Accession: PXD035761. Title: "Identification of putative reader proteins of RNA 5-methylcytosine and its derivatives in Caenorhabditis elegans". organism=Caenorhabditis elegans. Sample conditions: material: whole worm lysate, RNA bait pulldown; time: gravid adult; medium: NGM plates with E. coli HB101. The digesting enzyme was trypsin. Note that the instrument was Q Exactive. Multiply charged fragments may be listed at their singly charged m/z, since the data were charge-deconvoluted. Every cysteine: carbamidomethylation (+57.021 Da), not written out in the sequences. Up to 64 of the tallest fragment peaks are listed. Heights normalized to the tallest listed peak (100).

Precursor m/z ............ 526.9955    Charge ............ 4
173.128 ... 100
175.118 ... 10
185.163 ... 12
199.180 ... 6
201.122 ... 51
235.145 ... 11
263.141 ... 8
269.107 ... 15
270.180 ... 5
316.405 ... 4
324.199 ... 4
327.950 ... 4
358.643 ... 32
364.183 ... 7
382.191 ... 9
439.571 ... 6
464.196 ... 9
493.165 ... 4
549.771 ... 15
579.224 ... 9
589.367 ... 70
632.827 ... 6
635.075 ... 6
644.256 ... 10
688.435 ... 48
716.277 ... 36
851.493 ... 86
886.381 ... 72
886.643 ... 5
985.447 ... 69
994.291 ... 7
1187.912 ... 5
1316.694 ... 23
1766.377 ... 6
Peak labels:
| m/z | ion |
|---|---|
| 175.118 | y1 |
| 464.196 | y3 |
| 579.224 | y4 |
| 716.277 | y5 |
| 358.643 | y5(2+) |
| 886.381 | y7 |
| 985.447 | y8 |
| 549.771 | y9(2+) |
| 269.107 | b2 |
| 382.191 | b3 |
| 644.256 | b5 |
| 364.183 | b3-H2O |
| 270.180 | int LVG |
Hits:
  MHLM(ox)DYSLLVGIHDCER (99%)
Modified residues: oxidation on M4 | Chemical formula: C89H141N25O28S3 | Calculated mass: 2103.9540 Da | Precursor error: -0.5 ppm | Matched intensity: 39% | Protein match: 1-phosphatidylinositol-5-phosphate 4-kinase (ppk-2, Q9BL73) | Residues: 266-282 | Measured neutral mass: 2103.953 Da